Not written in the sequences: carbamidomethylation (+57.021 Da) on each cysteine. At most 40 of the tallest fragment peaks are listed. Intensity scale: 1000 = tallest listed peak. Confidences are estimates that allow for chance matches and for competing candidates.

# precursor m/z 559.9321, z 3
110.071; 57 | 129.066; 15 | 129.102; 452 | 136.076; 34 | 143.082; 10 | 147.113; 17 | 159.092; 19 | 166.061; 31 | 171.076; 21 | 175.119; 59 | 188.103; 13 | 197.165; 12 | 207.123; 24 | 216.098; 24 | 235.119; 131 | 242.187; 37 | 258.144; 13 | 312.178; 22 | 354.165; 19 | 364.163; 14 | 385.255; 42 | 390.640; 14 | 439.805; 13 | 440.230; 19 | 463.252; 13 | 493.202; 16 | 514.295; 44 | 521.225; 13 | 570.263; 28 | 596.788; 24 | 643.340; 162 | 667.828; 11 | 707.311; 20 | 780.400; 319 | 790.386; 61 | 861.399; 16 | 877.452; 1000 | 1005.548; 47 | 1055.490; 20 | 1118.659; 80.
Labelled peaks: 110.071 immonium H, 129.102 y1-H2O, 136.076 immonium Y, 147.113 y1, 188.103 a2, 216.098 b2, 258.144 y2-NH3, 463.252 y4, 596.788 y11(2+), 667.828 y13(2+), 1055.490 y10
Possible peptides:
#1 NTQAAHDGSGIYSTQK | 90%
Modified residues: none; Cleavages seen: 6 of 15; Species: Homo sapiens; Observed mass: 1676.774 Da; Residues whose order the peaks leave open: N1-T2, D7-Y12, S13-Q15

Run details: Sample: Homo sapiens. Conditions of this sample: strain: ARPE-19; material: late endosomes; genotype: wild type. Enzyme: trypsin. The instrument was Q Exactive HF.